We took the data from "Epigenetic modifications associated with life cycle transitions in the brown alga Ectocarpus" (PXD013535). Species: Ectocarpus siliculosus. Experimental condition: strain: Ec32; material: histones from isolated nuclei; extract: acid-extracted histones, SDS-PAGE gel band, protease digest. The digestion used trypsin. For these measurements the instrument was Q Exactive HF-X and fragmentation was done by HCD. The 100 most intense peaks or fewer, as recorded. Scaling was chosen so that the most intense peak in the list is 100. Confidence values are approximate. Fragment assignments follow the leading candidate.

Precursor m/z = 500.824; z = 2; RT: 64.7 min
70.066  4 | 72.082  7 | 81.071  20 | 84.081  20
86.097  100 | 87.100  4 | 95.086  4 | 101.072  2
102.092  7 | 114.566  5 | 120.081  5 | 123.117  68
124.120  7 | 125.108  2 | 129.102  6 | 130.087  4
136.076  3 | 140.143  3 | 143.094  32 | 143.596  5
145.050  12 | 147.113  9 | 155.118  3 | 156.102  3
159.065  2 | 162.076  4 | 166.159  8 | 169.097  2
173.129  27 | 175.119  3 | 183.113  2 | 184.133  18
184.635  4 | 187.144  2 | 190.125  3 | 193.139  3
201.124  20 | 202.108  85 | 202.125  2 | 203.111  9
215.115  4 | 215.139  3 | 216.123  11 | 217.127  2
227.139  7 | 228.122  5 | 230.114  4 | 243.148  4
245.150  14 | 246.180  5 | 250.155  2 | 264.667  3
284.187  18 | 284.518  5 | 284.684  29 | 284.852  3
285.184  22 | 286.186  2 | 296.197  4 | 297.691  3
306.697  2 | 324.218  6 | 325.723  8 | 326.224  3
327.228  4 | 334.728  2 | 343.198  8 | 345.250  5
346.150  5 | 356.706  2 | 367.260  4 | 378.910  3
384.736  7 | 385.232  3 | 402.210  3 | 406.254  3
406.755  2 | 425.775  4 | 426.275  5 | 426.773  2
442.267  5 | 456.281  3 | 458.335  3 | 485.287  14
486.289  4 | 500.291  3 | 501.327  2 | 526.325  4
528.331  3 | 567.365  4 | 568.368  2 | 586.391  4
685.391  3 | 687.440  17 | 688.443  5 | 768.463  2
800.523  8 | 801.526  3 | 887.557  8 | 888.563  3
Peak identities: y1 +K (147.113), y2 +V (246.180), y3 +V (345.250), y4 +L (458.335), y5 +Q (586.391), y6 +T (687.440), y7 +I (800.523), y8 +S (887.557), b2 +LS (201.124), y1-18 (129.102), y1-17 (130.087), b2-18 (183.113), b3-18 (296.197), a2 (173.129), internal ITQ (343.198), internal TQLV (442.267), internal ITQL (456.281), imm(V) (72.082), imm(K-17) (84.081), imm(L/I) (86.097), imm(Q) (101.072), imm(L/I) M+1 (87.100), b2 M+1 (202.125), y6 M+1 (688.443), y7 M+1 (801.526), y8 M+1 (888.563)
ID: LSITQLVVK (prob. 0.99)
Modified residues: none; Calculated monoisotopic mass: 999.6328 Da; Bond coverage: 8 of 8; Organism: Ectocarpus siliculosus; Measured neutral mass: 999.633 Da